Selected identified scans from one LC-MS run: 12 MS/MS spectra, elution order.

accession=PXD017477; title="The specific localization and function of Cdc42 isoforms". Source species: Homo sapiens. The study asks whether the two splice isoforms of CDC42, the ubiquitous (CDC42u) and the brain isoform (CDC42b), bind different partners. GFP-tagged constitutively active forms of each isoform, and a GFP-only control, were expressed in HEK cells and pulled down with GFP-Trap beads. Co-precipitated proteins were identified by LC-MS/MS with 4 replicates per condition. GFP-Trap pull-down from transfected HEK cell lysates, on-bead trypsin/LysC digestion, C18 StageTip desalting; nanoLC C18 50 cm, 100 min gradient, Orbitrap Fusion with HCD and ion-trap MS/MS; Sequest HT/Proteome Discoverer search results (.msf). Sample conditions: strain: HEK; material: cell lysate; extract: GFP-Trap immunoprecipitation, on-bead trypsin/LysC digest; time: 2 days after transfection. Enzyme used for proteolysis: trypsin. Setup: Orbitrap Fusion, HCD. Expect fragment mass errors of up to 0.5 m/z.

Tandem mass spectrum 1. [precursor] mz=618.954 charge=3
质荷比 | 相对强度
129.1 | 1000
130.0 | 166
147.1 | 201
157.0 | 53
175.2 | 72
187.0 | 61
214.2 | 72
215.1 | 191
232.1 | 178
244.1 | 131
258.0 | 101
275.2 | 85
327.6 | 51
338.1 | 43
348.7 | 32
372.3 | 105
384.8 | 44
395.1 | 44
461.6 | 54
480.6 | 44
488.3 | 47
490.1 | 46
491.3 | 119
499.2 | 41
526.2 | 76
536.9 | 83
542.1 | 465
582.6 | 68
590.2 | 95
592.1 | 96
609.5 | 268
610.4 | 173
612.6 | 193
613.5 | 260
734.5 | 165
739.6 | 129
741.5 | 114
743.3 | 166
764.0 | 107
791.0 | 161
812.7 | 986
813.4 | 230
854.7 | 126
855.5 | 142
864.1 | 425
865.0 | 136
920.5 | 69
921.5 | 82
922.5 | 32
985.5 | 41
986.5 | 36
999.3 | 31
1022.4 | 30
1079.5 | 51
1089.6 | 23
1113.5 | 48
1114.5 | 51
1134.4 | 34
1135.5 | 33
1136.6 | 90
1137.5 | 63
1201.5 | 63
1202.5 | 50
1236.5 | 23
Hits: {"KCPSTHSEELHDCIQK": "strong, 90%"}
Identified fragments:
mz,ion
147.1,y1
275.2,y2
491.3,y4
743.3,y6
985.5,y8
1114.5,y9
1201.5,y10
764.0,y13^2
812.7,y14^2
542.1,y14^3
864.1,y15^2
232.1,b2
327.6,b6^2
999.3,b9
734.5,b13^2
791.0,b14^2
129.1,y1-18
258.0,y2-17
214.2,b2-18
215.1,b2-17
499.2,b5-18
372.3,y6^2 or y9^3
854.7,b15^2 or y15-18^2
1202.5,y10 isotope

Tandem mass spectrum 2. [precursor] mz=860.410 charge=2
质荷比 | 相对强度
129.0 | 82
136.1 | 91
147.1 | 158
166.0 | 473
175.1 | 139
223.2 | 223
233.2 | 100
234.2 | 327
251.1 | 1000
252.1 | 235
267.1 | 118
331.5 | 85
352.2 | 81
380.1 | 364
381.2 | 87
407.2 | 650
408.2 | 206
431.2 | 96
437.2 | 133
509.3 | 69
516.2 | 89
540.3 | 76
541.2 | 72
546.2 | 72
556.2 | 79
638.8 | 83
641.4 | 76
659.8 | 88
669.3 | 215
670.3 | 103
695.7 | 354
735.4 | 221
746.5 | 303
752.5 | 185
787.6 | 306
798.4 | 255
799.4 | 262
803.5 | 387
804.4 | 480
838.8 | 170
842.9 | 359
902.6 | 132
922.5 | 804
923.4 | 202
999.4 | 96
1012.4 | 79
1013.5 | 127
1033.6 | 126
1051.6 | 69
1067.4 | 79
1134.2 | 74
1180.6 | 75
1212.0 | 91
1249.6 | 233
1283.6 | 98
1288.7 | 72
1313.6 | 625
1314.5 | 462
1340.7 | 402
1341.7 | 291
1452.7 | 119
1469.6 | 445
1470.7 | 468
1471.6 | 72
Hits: {"IHEGCEEPATHNALAK": "strong, 90%"}
Identified fragments:
mz,ion
147.1,y1
331.5,y3
516.2,y5
922.5,y9
1051.6,y10
1180.6,y11
1283.6,y12
1340.7,y13
1469.6,y14
735.4,y14^2
251.1,b2
380.1,b3
437.2,b4
540.3,b5
669.3,b6
798.4,b7
1067.4,b10
659.8,b12^2
787.6,b15^2
129.0,y1-18
1033.6,y10-18
1452.7,y14-17
233.2,b2-18
223.2,a2
352.2,a3
641.4,a6
381.2,b3 isotope
670.3,b6 isotope
923.4,y9 isotope
1341.7,y13 isotope
1470.7,y14 isotope

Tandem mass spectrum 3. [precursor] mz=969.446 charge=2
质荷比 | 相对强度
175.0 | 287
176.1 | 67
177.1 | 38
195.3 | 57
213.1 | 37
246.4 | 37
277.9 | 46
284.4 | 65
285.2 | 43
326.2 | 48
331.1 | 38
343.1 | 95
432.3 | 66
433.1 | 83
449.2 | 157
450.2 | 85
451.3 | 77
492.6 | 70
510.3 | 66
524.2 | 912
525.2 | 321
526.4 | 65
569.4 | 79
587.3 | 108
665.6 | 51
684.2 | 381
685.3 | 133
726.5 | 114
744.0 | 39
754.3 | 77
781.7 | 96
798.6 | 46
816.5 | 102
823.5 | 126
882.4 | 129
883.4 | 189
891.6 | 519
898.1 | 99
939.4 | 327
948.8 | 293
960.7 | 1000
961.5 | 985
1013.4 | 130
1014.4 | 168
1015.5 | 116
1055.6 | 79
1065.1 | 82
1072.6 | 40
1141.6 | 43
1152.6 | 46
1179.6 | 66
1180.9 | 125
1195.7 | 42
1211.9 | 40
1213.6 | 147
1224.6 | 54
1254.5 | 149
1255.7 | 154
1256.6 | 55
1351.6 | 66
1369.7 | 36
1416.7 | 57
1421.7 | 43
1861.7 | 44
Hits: {"WRPEDAEEAEHRGAER": "strong, 90%"}
Identified fragments:
mz,ion
175.0,y1
432.3,y4
1254.5,y11
1369.7,y12
798.6,y14^2
343.1,b2
569.4,b4
684.2,b5
1013.4,b8
1213.6,b10
882.4,b15^2
1351.6,y12-18
326.2,b2-17
960.7,p-18^2
685.3,b5 isotope

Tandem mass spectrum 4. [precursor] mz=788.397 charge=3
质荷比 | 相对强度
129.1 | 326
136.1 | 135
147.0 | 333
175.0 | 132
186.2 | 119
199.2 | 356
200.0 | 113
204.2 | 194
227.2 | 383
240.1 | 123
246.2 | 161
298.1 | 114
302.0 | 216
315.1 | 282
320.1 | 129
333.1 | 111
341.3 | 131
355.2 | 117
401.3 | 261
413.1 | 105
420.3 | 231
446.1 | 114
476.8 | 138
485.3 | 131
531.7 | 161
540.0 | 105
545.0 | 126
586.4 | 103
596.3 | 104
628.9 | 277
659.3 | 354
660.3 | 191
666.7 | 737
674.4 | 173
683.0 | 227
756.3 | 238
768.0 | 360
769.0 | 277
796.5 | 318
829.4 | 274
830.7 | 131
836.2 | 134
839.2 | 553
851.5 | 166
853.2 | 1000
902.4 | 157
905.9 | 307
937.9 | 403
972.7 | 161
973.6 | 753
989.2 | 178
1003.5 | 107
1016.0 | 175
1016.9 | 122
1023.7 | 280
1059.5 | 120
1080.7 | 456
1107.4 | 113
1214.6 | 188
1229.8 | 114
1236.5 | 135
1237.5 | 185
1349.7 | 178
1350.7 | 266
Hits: {"RAQRPTATYCAVTDGIPAASEGK": "strong, 90%"}
Identified fragments:
mz,ion
147.0,y1
204.2,y2
333.1,y3
420.3,y4
246.2,y5^2
659.3,y7
829.4,y9
768.0,b14^2
796.5,b15^2
853.2,b16^2
972.7,b19^2
1016.0,b20^2
1080.7,b21^2
186.2,y2-18
315.1,y3-18
129.1,a1 or y1-18
136.1,imm(Y)
660.3,y7 isotope

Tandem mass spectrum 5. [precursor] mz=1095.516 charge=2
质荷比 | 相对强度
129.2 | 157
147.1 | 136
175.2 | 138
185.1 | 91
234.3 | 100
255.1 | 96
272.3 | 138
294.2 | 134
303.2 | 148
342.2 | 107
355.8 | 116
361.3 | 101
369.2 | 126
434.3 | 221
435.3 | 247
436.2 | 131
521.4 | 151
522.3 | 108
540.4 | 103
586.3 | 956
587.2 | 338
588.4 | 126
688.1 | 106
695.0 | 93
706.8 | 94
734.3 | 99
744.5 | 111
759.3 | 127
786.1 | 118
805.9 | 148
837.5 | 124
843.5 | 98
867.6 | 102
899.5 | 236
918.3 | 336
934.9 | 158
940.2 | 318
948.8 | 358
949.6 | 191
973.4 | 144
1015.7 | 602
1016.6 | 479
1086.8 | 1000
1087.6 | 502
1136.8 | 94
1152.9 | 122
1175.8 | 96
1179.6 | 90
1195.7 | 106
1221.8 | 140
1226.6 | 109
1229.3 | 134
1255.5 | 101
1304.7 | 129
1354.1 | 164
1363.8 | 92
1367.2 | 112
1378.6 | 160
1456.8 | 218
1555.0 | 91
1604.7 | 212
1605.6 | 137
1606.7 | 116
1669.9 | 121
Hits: {"YRDVAECGPQQELDLNSPR": "strong, 90%"}
Identified fragments:
mz,ion
175.2,y1
272.3,y2
586.3,y5
1456.8,y13
435.3,b3
734.3,b6
837.5,b7
1604.7,b14
342.2,y3-17
303.2,b2-17
1086.8,p-18^2
587.2,y5 isotope
1605.6,b14 isotope

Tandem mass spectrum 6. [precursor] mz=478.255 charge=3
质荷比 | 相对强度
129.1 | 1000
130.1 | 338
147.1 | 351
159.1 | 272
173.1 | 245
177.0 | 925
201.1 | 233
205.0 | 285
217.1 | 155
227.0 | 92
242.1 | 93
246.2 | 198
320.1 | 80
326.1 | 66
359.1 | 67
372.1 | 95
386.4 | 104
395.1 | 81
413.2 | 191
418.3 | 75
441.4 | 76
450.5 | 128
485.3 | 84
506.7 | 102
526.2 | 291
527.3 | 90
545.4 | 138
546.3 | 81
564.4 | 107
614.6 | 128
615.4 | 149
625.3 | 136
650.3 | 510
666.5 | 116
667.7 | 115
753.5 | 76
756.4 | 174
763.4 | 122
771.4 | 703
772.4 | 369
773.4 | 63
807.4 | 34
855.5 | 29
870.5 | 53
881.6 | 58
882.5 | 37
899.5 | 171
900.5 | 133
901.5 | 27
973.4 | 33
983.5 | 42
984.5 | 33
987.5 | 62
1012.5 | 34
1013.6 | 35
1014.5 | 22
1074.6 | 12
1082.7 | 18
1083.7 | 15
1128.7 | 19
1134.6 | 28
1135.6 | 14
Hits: {"TCTDIKPEWLVK": "strong, 90%"}
Identified fragments:
mz,ion
147.1,y1
246.2,y2
359.1,y3
545.4,y4
771.4,y6
386.4,y6^2
899.5,y7
450.5,y7^2
1012.5,y8
506.7,y8^2
564.4,y9^2
666.5,y11^2
205.0,b2
1074.6,b9
129.1,y1-18
753.5,y6-18
881.6,y7-18
441.4,y7-18^2
177.0,a2
159.1,imm(W)
772.4,y6 isotope

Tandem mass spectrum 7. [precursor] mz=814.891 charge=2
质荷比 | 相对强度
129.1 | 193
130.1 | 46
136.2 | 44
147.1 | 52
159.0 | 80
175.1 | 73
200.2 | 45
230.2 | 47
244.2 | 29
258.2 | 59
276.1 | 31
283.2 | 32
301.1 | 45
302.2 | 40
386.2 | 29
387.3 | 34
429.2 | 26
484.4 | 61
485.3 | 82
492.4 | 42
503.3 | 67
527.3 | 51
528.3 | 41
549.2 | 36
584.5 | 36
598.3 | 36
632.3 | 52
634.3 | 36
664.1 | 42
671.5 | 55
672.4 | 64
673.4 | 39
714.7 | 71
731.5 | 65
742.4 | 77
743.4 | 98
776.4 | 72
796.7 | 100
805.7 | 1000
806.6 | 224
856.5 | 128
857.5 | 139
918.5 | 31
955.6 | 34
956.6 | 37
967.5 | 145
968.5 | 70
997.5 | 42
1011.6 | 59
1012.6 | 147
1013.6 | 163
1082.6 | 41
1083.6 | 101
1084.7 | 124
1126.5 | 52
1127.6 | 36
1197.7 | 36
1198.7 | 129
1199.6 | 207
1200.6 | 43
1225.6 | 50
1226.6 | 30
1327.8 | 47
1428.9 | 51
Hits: {"GCWDSIHVVEVQEK": "strong, 90%"}
Identified fragments:
mz,ion
147.1,y1
276.1,y2
503.3,y4
632.3,y5
731.5,y6
967.5,y8
484.4,y8^2
584.5,y10^2
549.2,b5
997.5,b9
1126.5,b10
1225.6,b11
129.1,y1-18
258.2,y2-18
386.2,y3-18
387.3,y3-17
485.3,y4-18
634.3,a6
1197.7,a11
805.7,p-18^2
159.0,imm(W)
968.5,y8 isotope
1127.6,b10 isotope
1226.6,b11 isotope

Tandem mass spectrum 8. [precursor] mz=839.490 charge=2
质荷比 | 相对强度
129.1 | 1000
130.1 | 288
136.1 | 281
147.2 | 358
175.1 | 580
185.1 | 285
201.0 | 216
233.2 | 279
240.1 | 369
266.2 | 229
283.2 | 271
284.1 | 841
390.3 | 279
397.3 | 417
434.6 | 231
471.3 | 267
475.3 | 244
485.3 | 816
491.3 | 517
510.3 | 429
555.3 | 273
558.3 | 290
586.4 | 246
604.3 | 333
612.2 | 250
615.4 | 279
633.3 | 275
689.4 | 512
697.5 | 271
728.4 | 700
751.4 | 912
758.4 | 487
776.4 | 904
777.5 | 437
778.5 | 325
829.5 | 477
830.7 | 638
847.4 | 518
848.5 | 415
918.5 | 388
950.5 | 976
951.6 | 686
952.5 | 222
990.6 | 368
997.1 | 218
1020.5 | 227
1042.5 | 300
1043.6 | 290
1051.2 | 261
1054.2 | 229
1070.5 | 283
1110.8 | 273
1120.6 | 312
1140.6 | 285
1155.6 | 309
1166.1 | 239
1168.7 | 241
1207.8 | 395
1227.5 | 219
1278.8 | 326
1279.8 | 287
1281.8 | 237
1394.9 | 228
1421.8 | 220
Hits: {"KEAAASGLPLMVIIHK": "very strong, 99%"}
Identified fragments:
mz,ion
147.2,y1
284.1,y2
397.3,y3
510.3,y4
950.5,y8
1120.6,y10
1207.8,y11
604.3,y11^2
1278.8,y12
471.3,b5
558.3,b6
615.4,b7
728.4,b8
1168.7,b12
1281.8,b13
1394.9,b14
129.1,y1-18
266.2,y2-18
240.1,b2-18
1140.6,a12
830.7,p-18^2
951.6,y8 isotope
1279.8,y12 isotope

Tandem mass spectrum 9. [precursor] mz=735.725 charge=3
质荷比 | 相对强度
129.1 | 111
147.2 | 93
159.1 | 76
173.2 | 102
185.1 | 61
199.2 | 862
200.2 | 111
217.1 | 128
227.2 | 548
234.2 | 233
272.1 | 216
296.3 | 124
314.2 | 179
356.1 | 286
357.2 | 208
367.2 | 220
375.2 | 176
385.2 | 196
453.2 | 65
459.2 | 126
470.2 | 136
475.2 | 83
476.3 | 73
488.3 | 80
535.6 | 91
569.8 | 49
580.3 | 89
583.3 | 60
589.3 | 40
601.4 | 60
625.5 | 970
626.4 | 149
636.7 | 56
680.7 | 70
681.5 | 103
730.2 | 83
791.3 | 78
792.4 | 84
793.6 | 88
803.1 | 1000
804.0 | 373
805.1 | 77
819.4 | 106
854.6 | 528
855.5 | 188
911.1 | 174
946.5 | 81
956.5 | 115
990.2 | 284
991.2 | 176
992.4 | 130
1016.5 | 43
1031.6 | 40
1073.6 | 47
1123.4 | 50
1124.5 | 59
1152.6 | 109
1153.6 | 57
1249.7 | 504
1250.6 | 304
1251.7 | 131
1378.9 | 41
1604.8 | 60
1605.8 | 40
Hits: {"LLSALCPEEPPVHSSAQIVSK": "strong, 90%"}
Identified fragments:
mz,ion
147.2,y1
234.2,y2
819.4,y8
1152.6,y11
1378.9,y13
1604.8,y15
803.1,y15^2
535.6,y15^3
854.6,y16^2
911.1,y17^2
946.5,y18^2
990.2,y19^2
227.2,b2
314.2,b3
385.2,b4
601.4,b6
129.1,y1-18
217.1,y2-17
296.3,b3-18
367.2,b4-18
583.3,b6-18
199.2,a2
625.5,y12^2 or b12^2
956.5,b9 or y9
1249.7,y12 or b12
1153.6,y11 isotope
1605.8,y15 isotope

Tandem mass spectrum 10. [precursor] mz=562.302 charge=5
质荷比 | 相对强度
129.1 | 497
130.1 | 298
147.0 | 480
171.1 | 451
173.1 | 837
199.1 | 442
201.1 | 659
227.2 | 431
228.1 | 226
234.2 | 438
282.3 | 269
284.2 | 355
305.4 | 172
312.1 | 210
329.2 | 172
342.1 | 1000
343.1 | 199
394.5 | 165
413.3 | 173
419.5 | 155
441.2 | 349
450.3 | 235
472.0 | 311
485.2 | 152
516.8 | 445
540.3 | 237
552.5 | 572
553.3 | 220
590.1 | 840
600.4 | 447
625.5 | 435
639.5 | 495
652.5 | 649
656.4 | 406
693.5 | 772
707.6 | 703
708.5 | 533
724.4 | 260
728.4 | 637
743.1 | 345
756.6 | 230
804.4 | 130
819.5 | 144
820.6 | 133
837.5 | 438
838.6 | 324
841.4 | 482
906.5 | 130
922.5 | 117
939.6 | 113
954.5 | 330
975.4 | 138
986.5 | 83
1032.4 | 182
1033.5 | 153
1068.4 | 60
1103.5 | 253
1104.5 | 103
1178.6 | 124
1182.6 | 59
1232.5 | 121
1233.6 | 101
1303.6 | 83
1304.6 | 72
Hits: {"KKPALVSIPEDVVQAEAGGMHTVCLSK": "strong, 90%"}
Identified fragments:
mz,ion
147.0,y1
234.2,y2
450.3,y4
394.5,y7^2
975.4,y9
1032.4,y10
516.8,y10^2
1103.5,y11
552.5,y11^2
1232.5,y12
1303.6,y13
652.5,y13^2
625.5,y18^3
986.5,y19^2
724.4,b7
837.5,b8
419.5,b8^2
1178.6,b11
590.1,b11^2
639.5,b12^2
329.2,y3-18
819.5,b8-18
906.5,a9
129.1,y1-18 or b2^2
1104.5,y11 isotope
1233.6,y12 isotope
1304.6,y13 isotope

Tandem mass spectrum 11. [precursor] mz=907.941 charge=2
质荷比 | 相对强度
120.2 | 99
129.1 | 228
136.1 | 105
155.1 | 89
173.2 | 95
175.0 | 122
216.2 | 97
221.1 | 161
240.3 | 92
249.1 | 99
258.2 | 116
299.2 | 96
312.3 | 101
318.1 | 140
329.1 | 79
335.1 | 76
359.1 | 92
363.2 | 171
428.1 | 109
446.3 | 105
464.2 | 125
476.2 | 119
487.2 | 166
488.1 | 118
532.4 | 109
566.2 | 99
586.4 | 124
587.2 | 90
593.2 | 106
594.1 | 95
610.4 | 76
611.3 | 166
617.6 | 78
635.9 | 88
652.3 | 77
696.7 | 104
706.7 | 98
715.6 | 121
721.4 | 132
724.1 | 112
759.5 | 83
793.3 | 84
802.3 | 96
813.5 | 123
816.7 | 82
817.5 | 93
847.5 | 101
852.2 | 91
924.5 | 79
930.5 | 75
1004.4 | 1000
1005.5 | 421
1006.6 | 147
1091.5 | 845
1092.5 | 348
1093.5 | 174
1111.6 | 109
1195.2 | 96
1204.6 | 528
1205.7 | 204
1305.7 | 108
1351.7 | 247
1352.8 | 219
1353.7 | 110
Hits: {"FTSGAFLSPSVSVQECR": "strong, 90%"}
Identified fragments:
mz,ion
175.0,y1
721.4,y6
1004.4,y9
1091.5,y10
1204.6,y11
1351.7,y12
249.1,b2
464.2,b5
611.3,b6
318.1,b3-18
593.2,b6-18
793.3,b8-18
221.1,a2
1005.5,y9 isotope
1092.5,y10 isotope
1205.7,y11 isotope
1352.8,y12 isotope

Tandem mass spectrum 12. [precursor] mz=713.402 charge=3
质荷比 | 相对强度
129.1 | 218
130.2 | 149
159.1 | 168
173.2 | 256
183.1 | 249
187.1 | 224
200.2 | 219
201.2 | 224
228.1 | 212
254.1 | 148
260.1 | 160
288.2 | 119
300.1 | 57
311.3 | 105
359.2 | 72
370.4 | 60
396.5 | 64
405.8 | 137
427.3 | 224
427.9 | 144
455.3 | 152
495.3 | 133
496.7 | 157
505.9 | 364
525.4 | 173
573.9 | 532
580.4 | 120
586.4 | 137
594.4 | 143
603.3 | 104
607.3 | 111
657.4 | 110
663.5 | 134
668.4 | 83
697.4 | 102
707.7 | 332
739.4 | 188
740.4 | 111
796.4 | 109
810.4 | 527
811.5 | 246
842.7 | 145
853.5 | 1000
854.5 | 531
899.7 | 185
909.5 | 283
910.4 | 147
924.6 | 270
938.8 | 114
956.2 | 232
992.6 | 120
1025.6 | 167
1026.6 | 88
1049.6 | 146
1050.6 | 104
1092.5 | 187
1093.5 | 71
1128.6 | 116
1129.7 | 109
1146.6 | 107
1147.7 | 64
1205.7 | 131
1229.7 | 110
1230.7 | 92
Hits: {"[+42.0106]-ASEKPLAAVTCTAPVNIAVIK": "strong, 90%"}
Identified fragments:
mz,ion
260.1,y2
359.2,y3
657.4,y6
853.5,y8
427.3,y8^2
924.6,y9
1025.6,y10
1128.6,y11
1229.7,y12
201.2,b2
668.4,b6
739.4,b7
370.4,b7^2
810.4,b8
405.8,b8^2
909.5,b9
455.3,b9^2
505.9,b10^2
129.1,y1-18
525.4,y5-18
183.1,b2-18
992.6,b10-18
707.7,p-18^3
740.4,b7 isotope
811.5,b8 isotope
854.5,y8 isotope
910.4,b9 isotope
1026.6,y10 isotope
1230.7,y12 isotope